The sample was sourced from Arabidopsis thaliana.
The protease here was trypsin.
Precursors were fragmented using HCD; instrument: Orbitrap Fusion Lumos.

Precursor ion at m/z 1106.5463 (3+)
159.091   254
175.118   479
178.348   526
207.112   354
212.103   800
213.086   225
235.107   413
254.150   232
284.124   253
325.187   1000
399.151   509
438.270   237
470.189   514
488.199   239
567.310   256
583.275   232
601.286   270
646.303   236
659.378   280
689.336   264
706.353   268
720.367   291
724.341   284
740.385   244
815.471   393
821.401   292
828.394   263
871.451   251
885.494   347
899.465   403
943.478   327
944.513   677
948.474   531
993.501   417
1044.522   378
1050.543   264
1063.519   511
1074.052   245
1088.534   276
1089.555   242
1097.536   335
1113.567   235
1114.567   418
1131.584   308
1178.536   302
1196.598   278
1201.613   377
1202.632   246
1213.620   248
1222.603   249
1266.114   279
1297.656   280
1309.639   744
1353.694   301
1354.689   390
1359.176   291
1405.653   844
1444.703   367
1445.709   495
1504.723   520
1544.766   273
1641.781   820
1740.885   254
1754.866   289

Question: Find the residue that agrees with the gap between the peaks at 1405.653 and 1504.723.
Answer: Subtraction gives 99.070, which matches the residue mass of valine (V) (99.068).

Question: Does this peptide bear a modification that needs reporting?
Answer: Yes, it is modified: carbamidomethylation on C24.

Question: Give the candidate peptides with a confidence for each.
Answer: ETADALVSSGLADLGYIHVNIDDC[Carbamidomethyl]WSNLLR - very strong

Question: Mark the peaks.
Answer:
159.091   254 imm W
175.118   479 y1
178.348   526 none
207.112   354 none
212.103   800 none
213.086   225 b2-H2O
235.107   413 none
254.150   232 none
284.124   253 b3-H2O
325.187   1000 none
399.151   509 b4-H2O
438.270   237 none
470.189   514 b5-H2O
488.199   239 b5
567.310   256 none
583.275   232 b6-H2O
601.286   270 b6
646.303   236 y10++
659.378   280 none
689.336   264 none
706.353   268 none
720.367   291 none
724.341   284 none
740.385   244 none
815.471   393 none
821.401   292 y13++
828.394   263 none
871.451   251 none
885.494   347 none
899.465   403 none
943.478   327 none
944.513   677 none
948.474   531 y7
993.501   417 none
1044.522   378 b11
1050.543   264 none
1063.519   511 none
1074.052   245 none
1088.534   276 none
1089.555   242 none
1097.536   335 b12-H2O
1113.567   235 none
1114.567   418 none
1131.584   308 none
1178.536   302 y9
1196.598   278 none
1201.613   377 none
1202.632   246 none
1213.620   248 none
1222.603   249 y21++
1266.114   279 y22++
1297.656   280 none
1309.639   744 y23++
1353.694   301 none
1354.689   390 none
1359.176   291 y24++
1405.653   844 y11
1444.703   367 none
1445.709   495 none
1504.723   520 y12
1544.766   273 none
1641.781   820 y13
1740.885   254 none
1754.866   289 y14

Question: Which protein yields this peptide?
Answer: Alpha-galactosidase 3 (AGAL3, Q8VXZ7), residues 94 to 123; number of other genes with the same peptide: 3.

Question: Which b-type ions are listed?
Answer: b5, b6 and b11.